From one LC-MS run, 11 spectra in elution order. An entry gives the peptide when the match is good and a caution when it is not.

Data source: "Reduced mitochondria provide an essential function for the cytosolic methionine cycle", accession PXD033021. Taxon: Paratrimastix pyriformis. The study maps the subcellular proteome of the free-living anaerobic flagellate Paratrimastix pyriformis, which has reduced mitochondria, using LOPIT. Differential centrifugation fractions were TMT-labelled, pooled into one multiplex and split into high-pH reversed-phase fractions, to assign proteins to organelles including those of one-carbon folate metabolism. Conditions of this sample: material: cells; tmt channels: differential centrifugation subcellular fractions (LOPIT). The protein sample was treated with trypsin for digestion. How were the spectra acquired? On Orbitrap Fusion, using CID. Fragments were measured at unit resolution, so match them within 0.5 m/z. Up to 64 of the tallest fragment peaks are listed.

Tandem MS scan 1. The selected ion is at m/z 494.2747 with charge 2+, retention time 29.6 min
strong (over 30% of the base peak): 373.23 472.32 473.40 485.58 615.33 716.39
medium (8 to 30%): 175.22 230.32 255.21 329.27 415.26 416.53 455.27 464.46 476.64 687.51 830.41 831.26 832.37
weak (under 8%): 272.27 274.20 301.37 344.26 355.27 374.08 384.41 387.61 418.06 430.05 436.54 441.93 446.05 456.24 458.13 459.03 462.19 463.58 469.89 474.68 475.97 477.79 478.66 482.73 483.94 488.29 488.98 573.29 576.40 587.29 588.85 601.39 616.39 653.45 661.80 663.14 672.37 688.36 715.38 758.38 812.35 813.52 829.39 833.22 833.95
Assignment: [TMT6plex]-ANAETPR
Confidence: 50%
Fragment ions: 175.22 [y1]; 255.21 [y2-NH3]; 272.27 [y2]; 355.27 [y3-H2O]; 373.23 [y3]; 374.08 [y3 isotope]; 415.26 [b2]; 485.58 [prec-H2O^2]; 573.29 [y5]; 615.33 [b4]; 616.39 [b4 isotope]; 687.51 [y6]; 716.39 [b5]; 813.52 [b6]

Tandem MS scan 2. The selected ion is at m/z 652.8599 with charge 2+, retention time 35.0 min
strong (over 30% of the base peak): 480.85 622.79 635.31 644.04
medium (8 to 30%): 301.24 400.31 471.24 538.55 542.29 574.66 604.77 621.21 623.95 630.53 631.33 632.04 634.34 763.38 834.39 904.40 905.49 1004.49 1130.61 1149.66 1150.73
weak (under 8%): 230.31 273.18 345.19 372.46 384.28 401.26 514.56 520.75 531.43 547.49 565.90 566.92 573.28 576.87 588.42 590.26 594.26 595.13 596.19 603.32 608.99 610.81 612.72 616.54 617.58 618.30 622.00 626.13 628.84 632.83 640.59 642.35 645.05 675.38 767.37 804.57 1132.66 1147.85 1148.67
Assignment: [TMT6plex]-DRETAASIGR
Confidence: 65%
Fragment ions: 480.85 [y9^2 or b7^2]; 574.66 [y6]; 630.53 [b3]; 644.04 [prec-H2O^2]; 675.38 [y7]; 804.57 [y8]; 1130.61 [b9]

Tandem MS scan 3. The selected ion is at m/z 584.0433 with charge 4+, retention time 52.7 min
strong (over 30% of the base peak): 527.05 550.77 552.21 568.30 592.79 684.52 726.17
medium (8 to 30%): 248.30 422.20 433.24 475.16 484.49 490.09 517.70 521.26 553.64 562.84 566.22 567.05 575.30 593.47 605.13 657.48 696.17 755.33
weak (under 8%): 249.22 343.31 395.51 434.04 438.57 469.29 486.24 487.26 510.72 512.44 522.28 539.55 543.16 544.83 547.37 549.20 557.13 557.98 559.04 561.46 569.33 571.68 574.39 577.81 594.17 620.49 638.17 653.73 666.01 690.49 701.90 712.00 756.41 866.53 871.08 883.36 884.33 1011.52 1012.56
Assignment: unidentified

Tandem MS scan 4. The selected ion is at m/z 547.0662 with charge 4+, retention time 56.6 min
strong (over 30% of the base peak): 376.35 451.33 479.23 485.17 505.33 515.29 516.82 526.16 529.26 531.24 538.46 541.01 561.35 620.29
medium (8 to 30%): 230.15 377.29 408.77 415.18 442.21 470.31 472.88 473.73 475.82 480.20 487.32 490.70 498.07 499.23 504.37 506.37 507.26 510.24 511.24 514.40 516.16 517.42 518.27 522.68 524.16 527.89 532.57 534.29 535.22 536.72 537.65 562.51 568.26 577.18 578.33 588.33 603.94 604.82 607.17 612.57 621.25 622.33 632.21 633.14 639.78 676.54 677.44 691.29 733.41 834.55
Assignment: none found

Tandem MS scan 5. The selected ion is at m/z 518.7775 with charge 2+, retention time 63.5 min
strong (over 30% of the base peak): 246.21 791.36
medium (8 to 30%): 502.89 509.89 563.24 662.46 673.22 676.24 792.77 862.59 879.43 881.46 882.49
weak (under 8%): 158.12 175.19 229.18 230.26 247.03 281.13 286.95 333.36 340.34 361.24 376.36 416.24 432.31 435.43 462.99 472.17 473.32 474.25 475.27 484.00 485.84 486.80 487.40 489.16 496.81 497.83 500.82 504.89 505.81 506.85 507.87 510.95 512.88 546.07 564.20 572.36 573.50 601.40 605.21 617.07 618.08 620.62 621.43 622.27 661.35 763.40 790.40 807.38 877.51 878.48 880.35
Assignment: unidentified

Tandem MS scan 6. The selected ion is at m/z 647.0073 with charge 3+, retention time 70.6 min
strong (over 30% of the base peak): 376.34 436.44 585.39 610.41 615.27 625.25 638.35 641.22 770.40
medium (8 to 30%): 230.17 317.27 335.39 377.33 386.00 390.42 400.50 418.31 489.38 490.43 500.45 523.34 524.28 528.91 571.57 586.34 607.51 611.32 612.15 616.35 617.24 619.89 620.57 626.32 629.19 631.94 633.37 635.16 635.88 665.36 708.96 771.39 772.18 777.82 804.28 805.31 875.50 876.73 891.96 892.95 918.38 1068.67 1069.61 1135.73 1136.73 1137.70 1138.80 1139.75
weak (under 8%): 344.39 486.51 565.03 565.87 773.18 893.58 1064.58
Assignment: [TMT6plex]-RPGESDGAGLC[Carbamidomethyl]SFK[TMT6plex]
Confidence: 90%
Chemical formula: C77[13C]8H137N21[15N]2O26S
Source protein: Zinc finger Sec23/Sec24-type domain-containing protein (PAPYR_10140, A0ABQ8UBK7)
Fragment ions: 335.39 [b4^2]; 376.34 [y1]; 377.33 [y1 isotope]; 436.44 [b6^2]; 500.45 [b8^2]; 523.34 [y2]; 524.28 [y2 isotope]; 528.91 [b9^2]; 585.39 [b10^2]; 610.41 [y3]; 611.32 [y3 isotope]; 635.88 [y10^2]; 641.22 [prec-H2O^3]; 665.36 [b11^2]; 708.96 [b12^2]; 770.40 [y4]; 771.39 [y4 isotope]; 1068.67 [y8]; 1069.61 [y8 isotope]

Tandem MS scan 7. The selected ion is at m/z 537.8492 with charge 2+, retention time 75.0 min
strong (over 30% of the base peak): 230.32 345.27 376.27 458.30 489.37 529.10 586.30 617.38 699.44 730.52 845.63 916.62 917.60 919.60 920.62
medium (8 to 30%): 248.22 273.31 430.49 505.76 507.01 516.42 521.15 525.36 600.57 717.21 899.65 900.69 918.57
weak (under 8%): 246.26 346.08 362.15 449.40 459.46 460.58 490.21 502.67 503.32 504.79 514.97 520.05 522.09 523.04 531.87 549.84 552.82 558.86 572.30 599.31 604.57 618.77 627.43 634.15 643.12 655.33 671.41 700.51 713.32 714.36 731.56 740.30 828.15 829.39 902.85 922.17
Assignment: no confident match

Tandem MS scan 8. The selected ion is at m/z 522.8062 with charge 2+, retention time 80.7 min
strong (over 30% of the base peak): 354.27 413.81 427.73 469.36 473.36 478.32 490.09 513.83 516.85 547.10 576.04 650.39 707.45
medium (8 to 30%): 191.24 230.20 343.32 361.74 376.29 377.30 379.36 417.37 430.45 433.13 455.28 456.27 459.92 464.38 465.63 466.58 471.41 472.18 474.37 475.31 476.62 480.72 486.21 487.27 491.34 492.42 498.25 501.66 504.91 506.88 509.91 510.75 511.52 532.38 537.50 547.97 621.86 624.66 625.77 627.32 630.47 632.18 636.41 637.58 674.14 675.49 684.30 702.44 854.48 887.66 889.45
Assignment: unknown

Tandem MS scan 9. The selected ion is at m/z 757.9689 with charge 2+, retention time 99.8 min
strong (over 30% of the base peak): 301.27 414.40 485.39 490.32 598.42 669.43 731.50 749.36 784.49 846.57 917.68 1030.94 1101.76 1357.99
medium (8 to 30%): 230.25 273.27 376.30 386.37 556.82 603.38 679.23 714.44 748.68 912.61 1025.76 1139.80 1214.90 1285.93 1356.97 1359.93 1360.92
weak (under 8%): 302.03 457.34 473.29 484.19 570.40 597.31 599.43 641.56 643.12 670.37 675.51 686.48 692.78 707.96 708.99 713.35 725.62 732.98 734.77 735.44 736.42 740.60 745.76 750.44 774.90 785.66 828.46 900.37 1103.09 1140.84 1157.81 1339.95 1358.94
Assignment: [TMT6plex]-ALGQLEAINK[TMT6plex]
Confidence: 70%
Fragment ions: 273.27 [a1]; 301.27 [b1]; 376.30 [y1]; 386.37 [a2]; 414.40 [b2]; 473.29 [y2-NH3]; 490.32 [y2]; 603.38 [y3]; 749.36 [prec-H2O^2]; 912.61 [b7]; 1025.76 [b8]; 1101.76 [y8]; 1139.80 [b9]; 1140.84 [b9 isotope]; 1214.90 [y9]

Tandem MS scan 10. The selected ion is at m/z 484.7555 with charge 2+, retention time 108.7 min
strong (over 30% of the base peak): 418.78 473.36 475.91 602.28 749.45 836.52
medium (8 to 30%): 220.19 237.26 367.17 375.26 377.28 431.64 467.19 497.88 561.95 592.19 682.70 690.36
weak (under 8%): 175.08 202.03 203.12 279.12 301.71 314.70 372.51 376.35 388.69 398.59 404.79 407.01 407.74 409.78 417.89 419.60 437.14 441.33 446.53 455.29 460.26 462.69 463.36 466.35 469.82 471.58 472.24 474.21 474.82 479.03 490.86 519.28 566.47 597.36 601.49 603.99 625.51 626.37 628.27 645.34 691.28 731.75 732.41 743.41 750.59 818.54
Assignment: unassigned

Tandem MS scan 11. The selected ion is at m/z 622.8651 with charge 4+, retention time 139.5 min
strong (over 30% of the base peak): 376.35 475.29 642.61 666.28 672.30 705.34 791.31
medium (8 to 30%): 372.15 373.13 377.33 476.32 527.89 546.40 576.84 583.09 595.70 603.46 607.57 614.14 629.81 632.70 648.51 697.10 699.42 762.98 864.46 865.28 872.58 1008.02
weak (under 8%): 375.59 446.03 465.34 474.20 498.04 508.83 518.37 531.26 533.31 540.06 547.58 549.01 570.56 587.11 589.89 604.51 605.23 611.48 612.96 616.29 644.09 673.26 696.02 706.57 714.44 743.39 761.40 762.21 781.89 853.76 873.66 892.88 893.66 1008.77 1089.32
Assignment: [TMT6plex]-RLPIVADAVVEMGFGTGAVK[TMT6plex]
Confidence: 99%
Chemical formula: C107[13C]8H192N26[15N]2O30S
Source protein: valine--tRNA ligase (PAPYR_5117, A0ABQ8UM49)
Fragment ions: 376.35 [y1]; 377.33 [y1 isotope]; 475.29 [y2]; 476.32 [y2 isotope]; 546.40 [y3]; 547.58 [y3 isotope]; 583.09 [b9^2]; 603.46 [y4]; 604.51 [y4 isotope]; 632.70 [b10^2]; 697.10 [b11^2]; 761.40 [y6]; 791.31 [b13^2]; 864.46 [b14^2]; 1008.02 [b18^2]